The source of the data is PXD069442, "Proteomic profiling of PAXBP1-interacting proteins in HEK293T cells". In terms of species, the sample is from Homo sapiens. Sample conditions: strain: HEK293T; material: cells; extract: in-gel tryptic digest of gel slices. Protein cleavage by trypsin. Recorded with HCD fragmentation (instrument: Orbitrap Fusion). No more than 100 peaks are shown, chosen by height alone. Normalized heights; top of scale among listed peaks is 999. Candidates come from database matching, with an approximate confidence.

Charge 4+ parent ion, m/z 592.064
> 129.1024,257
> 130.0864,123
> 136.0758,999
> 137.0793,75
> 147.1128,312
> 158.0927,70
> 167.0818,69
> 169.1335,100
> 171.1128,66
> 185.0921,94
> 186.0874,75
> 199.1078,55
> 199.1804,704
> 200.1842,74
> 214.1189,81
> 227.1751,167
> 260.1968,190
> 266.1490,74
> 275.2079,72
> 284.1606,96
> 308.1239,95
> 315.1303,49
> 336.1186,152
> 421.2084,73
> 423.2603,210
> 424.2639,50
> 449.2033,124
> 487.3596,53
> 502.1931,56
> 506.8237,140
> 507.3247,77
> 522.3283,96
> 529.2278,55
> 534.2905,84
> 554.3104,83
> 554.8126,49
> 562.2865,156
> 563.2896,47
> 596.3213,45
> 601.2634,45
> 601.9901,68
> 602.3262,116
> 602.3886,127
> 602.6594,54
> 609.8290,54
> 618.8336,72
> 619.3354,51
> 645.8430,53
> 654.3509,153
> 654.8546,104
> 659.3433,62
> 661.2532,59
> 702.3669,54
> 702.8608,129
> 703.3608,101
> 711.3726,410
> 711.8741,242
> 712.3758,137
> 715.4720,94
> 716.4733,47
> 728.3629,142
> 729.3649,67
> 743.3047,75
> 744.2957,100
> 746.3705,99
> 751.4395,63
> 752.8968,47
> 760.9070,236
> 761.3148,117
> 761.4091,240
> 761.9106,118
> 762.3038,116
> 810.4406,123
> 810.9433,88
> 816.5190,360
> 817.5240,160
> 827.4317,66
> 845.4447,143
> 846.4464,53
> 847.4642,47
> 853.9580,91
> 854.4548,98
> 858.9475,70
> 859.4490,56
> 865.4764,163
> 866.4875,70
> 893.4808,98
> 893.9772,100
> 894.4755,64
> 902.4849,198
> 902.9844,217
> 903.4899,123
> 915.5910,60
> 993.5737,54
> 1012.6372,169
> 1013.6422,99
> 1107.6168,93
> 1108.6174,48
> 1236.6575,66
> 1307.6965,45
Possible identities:
1) LIN(deam)GYPSVVNAENKNTQVYLK (good, 95%)
Elemental formula: C106H169N27O34
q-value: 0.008
Protein: PAX3- and PAX7-binding protein 1 (PAXBP1, Q9Y5B6)
Protein positions: 714-734
Taxon: Homo sapiens
Precursor neutral mass: 2364.227 Da
Order not fixed by the main ion series: N3-Y5, T16-Q17
Identified fragments:
y1+: 147.1128
y2+: 260.1968
y3+: 423.2603
y4+: 522.3283
y6+: 751.4395
y7+: 865.4764
y8+: 993.5737
y9+: 1107.6168
y9++: 554.3104
y10+: 1236.6575
y10++: 618.8336
y11+: 1307.6965
y11++: 654.3509
y12++: 711.3726
y13++: 760.9070
y14++: 810.4406
y15++: 853.9580
y16++: 902.4849
y16+++: 601.9901
b2+: 227.1751
b5+: 562.2865
b6+: 659.3433
b7+: 746.3705
b8+: 845.4447
y1-H2O+: 129.1024
y1-NH3+: 130.0864
y7-H2O+: 847.4642
y10-H2O++: 609.8290
y11-NH3++: 645.8430
y12-H2O++: 702.3669
y12-NH3++: 702.8608
y16-H2O++: 893.4808
b7-H2O+: 728.3629
b8-H2O+: 827.4317
a2+: 199.1804
a5+: 534.2905
internal NA-CO: 158.0927
internal PS-H2O: 167.0818
internal PS: 185.0921
internal NA: 186.0874
internal VN: 214.1189
internal PSV-H2O: 266.1490
internal PSV: 284.1606
internal NAE: 315.1303
internal N(deam)GY: 336.1186
internal IN(deam)GY: 449.2033
Imm-Y: 136.0758
Imm-Y isotope: 137.0793
a2+ isotope: 200.1842
y3+ isotope: 424.2639
y9++ isotope: 554.8126
b5+ isotope: 563.2896
y16+++ isotope: 602.3262
y16+++ 2nd isotope: 602.6594
y10++ isotope: 619.3354
y11++ isotope: 654.8546
y12-NH3++ isotope: 703.3608
y12++ isotope: 711.8741
y12++ 2nd isotope: 712.3758
b7-H2O+ isotope: 729.3649
y13++ isotope: 761.4091
y13++ 2nd isotope: 761.9106
y14++ isotope: 810.9433
b8+ isotope: 846.4464
y15++ isotope: 854.4548
y7+ isotope: 866.4875
y16-H2O++ isotope: 893.9772
y16-H2O++ 2nd isotope: 894.4755
y16++ isotope: 902.9844
y16++ 2nd isotope: 903.4899
y9+ isotope: 1108.6174